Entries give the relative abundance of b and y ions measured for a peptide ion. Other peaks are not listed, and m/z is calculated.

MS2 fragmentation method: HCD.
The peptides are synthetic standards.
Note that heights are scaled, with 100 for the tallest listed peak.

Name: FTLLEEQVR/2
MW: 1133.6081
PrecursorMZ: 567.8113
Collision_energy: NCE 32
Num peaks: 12
175.119 10 y1
249.123 28 b2
274.187 4 y2
362.207 6 b3
387.211 3 y6++
402.246 10 y3
443.753 3 y7++
531.289 33 y4
660.331 93 y5
773.415 100 y6
886.499 96 y7
987.547 22 y8

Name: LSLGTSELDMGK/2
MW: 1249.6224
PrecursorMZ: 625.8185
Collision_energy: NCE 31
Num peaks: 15
147.113 7 y1
201.123 50 b2
204.134 15 y2
335.175 28 y3
371.229 4 b4
440.708 3 y8++
450.202 21 y4
525.760 5 y10++
563.286 17 y5
692.328 14 y6
779.360 37 y7
880.408 26 y8
937.430 100 y9
1050.514 37 y10
1137.546 28 y11

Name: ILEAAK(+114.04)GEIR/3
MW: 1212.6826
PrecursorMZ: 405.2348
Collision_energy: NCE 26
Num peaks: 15
175.119 18 y1
227.175 39 b2
288.203 29 y2
356.218 7 b3
358.706 19 y5++
394.225 26 y6++
417.246 9 y3
429.743 34 y7++
474.267 100 y4
494.265 27 y8++
550.807 42 y9++
716.405 21 y5
787.442 22 y6
858.479 28 y7
987.522 4 y8

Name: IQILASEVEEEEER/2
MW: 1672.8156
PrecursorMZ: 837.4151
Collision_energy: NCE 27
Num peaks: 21
175.119 3 y1
242.150 100 b2
304.162 4 y2
355.234 55 b3
433.204 4 y3
468.318 12 b4
539.355 10 b5
562.247 5 y4
626.387 2 b6
691.289 9 y5
716.844 3 y12++
755.430 3 b7
780.873 2 y13++
820.332 18 y6
854.498 2 b8
919.400 21 y7
1048.443 15 y8
1135.475 59 y9
1206.512 64 y10
1319.596 51 y11
1432.680 48 y12

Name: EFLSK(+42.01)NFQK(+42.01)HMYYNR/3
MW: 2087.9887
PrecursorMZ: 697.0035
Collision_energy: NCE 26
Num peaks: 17
175.119 1 y1
277.118 15 b2
390.202 1 b3
442.198 4 y6++
452.225 5 y3
527.250 5 y7++
591.280 3 y8++
615.289 6 y4
664.814 17 y9++
721.835 50 y10++
746.329 6 y5
806.888 32 y11++
850.404 100 y12++
883.388 8 y6
906.946 42 y13++
1053.493 4 y7
1181.552 3 y8

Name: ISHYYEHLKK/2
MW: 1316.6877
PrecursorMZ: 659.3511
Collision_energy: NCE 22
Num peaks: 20
147.113 10 y1
201.123 3 b2
275.208 12 y2
338.182 17 b3
388.292 5 y3
501.246 13 b4
522.251 3 b8++
525.351 9 y4
559.293 100 y8++
586.298 43 b9++
602.809 33 y9++
654.393 6 y5
664.309 4 b5
793.352 10 b6
817.457 20 y6
930.410 5 b7
980.520 28 y7
1043.495 13 b8
1117.579 4 y8
1171.589 12 b9

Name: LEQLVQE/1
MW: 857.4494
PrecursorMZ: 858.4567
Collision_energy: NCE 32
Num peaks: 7
243.134 17 b2
276.119 12 y2
371.193 100 b3
375.187 5 y3
484.277 38 b4
488.271 2 y4
583.345 10 b5

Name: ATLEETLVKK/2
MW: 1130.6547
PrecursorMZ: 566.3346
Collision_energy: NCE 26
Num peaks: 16
147.113 26 y1
173.092 36 b2
275.208 23 y2
374.276 7 y3
415.219 8 b4
423.750 5 y7++
480.292 100 y8++
487.360 6 y4
530.816 48 y9++
588.408 18 y5
717.451 48 y6
758.393 5 b7
846.493 89 y7
857.461 7 b8
959.577 76 y8
1060.625 7 y9

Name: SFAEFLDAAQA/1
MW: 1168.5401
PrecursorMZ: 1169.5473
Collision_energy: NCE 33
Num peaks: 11
218.114 22 y2
235.108 53 b2
289.151 9 y3
306.145 81 b3
435.187 100 b4
582.256 57 b5
588.299 7 y6
695.340 21 b6
810.367 25 b7
881.404 24 b8
952.441 12 b9

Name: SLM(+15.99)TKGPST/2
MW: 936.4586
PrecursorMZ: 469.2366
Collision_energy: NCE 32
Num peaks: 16
120.066 27 y1
201.123 45 b2
207.098 5 y2
295.661 2 y6++
304.150 12 y3
348.159 9 b3
361.172 20 y4
369.179 5 y7++
425.721 8 y8++
449.206 3 b4
489.267 37 y5
577.301 2 b5
590.314 53 y6
634.323 8 b6
737.350 100 y7
818.408 2 b8